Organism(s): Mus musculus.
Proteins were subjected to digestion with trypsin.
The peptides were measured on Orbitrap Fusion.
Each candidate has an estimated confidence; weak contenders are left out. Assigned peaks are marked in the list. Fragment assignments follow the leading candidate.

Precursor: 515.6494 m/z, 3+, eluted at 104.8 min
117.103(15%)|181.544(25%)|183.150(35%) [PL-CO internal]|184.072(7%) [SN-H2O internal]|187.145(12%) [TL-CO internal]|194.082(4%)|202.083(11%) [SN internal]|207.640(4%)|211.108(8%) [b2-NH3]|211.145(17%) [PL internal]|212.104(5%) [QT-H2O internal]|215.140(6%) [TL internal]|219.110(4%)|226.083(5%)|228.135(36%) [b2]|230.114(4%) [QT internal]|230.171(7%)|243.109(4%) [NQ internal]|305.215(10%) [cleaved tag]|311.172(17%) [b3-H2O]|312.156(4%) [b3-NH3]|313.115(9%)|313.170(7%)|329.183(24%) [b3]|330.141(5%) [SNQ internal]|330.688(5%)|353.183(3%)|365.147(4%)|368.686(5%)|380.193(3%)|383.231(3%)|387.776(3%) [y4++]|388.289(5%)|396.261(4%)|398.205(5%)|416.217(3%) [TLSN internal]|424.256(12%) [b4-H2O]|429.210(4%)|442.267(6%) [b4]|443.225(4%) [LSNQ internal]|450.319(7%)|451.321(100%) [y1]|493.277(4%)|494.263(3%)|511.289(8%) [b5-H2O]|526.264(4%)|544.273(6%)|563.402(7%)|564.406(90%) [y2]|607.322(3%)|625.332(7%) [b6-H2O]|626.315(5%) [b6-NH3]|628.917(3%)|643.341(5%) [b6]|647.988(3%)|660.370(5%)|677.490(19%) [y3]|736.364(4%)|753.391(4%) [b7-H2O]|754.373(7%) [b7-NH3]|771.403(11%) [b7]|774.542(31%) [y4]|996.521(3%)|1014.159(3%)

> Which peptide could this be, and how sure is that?
VQTLSNQPLLK(tmtpro)
Match confidence: 99%
Alternative assignments: none in contention

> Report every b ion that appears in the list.
b2, b3, b4, b6 and b7.

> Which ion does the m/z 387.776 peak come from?
m/z 387.776 is y4++: the last 4 residues (PLLK), charge 2+.

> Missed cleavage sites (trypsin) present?
Missed cleavages: none.

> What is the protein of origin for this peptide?
Cell cycle and apoptosis regulator protein 2 (Ccar2, Q8VDP4), residues 113 to 123.